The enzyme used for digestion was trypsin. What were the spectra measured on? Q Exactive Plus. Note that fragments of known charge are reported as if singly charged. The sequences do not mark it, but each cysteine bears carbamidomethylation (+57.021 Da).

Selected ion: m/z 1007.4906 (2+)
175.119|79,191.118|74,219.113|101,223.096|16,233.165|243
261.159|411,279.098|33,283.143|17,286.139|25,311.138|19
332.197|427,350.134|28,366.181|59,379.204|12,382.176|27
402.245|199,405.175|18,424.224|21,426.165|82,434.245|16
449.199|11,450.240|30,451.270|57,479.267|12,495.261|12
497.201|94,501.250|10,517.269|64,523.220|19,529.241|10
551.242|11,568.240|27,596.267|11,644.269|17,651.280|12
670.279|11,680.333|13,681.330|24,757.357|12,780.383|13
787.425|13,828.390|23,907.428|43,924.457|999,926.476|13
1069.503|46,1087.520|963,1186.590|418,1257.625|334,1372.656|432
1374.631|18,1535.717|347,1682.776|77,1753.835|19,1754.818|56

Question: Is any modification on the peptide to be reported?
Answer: Nope.

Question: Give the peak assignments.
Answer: y7 = 924.457; y8 = 1087.520; y11 = 1372.656; b3 = 332.197; y9 = 1186.590; b2 = 261.159; y12 = 1535.717; y10 = 1257.625; a2 = 233.165; y3 = 402.245; int FA = 219.113; int AFYD = 497.201; int FYD = 426.165; y1 = 175.119; y13 = 1682.776; int FA-CO = 191.118; y4 = 517.269; int FAF = 366.181; a4 = 451.270; y8-H2O = 1069.503; y7-NH3 = 907.428; int YD = 279.098; int YDA = 350.134; int AFY = 382.176; int DAV = 286.139; b7 = 828.390; y14 = 1753.835; int PFYD = 523.220; int FY = 311.138; int FY-CO = 283.143; y5 = 680.333; int PFYDQ = 651.280; b6 = 757.357; b4 = 479.267; int YDAV = 449.199; int FAFY = 529.241

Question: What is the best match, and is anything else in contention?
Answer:
1. LFAFYDAVYPFYDQVR [very strong, 99%]

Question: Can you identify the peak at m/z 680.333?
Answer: The peak at m/z 680.333 comes from y5, that is, the last 5 residues (YDQVR), charge 1+.

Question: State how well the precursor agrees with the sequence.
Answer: The calculated m/z is 1007.4909, so the error is -0.3 ppm.